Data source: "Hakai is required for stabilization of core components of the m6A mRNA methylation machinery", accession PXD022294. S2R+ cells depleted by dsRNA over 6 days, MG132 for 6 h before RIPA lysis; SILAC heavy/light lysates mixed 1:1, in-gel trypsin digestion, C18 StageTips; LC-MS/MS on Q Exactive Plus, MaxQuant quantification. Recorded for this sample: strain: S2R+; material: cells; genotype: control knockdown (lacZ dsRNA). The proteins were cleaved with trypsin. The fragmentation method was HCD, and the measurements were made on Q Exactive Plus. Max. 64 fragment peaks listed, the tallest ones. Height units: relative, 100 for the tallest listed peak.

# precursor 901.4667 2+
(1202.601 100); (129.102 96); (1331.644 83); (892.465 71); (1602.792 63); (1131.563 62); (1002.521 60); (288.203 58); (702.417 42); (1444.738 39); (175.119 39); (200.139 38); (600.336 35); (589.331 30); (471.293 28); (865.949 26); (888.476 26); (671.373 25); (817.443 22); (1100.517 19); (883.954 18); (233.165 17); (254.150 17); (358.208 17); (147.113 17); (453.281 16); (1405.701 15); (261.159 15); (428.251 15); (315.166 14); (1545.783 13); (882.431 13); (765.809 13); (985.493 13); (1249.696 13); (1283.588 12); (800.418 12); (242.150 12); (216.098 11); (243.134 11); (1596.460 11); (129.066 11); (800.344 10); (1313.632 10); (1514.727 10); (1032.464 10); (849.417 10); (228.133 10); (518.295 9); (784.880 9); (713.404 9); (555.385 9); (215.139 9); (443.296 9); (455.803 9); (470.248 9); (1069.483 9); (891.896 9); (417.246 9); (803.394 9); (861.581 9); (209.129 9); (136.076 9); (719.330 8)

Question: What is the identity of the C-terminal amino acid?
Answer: That is arginine (R).

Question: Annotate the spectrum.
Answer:
  175.119 y1
  200.139 b2
  215.139 internal-TL
  243.134 internal-LE
  288.203 y2
  358.208 b4
  417.246 y3
  443.296 a5
  453.281 b5-H2O
  471.293 b5
  518.295 y4
  589.331 y5
  600.336 b6
  671.373 b7
  702.417 y6
  800.418 b8
  817.443 y7
  865.949 y16(2+)
  888.476 y8
  892.465 precursor-H2O(2+)
  985.493 b10
  1002.521 y9
  1100.517 b11
  1131.563 y10
  1202.601 y11
  1313.632 y12-H2O
  1331.644 y12
  1444.738 y13
  1514.727 b15
  1545.783 y14
  1602.792 y15

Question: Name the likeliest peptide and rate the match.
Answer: AKGTLEAENADLATELR
ID confidence: 99%
Runners-up: none in contention